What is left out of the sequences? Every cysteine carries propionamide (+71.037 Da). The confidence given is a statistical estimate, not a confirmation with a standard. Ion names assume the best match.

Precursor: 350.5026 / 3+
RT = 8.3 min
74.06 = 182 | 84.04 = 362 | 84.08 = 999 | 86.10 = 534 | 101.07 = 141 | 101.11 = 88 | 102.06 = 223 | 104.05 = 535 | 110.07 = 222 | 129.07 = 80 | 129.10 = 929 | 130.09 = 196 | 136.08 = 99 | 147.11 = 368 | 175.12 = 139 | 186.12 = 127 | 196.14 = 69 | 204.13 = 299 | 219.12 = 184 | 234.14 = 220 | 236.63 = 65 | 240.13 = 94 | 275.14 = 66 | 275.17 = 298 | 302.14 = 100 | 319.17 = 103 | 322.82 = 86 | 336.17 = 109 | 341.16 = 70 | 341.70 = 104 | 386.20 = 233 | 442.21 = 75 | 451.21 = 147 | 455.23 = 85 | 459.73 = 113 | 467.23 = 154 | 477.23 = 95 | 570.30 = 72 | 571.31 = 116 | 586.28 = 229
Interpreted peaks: 74.06 y1++; 84.04 Imm-E-H2O; 84.08 Imm-K-NH3; 101.07 Imm-Q; 101.11 Imm-K; 102.06 Imm-E; 104.05 Imm-M; 129.10 y1-H2O; 130.09 y1-NH3; 147.11 y1; 186.12 y2-H2O; 204.13 y2; 275.17 y3; 386.20 y4-NH3; 451.21 y8-NH3++; 459.73 y8++
Proposed peptide: MKEEEQAGK [99%]
Calculated monoisotopic mass: 1048.4859 Da; Intensity explained: 62%; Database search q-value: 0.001; Protein: RWD domain-containing protein 1 (RWDD1, A0AAA9TPR6); Residues: 193-201; Protein's organism: Bos taurus; Order taken from the database: K2-Q6

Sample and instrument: Biological source: Bos taurus. Recorded for this sample: strain: German Holstein; material: kidney cortex and medulla; medium: total mixed ration, 15% crude protein. Proteins were digested with trypsin. For these measurements the instrument was Q Exactive HF.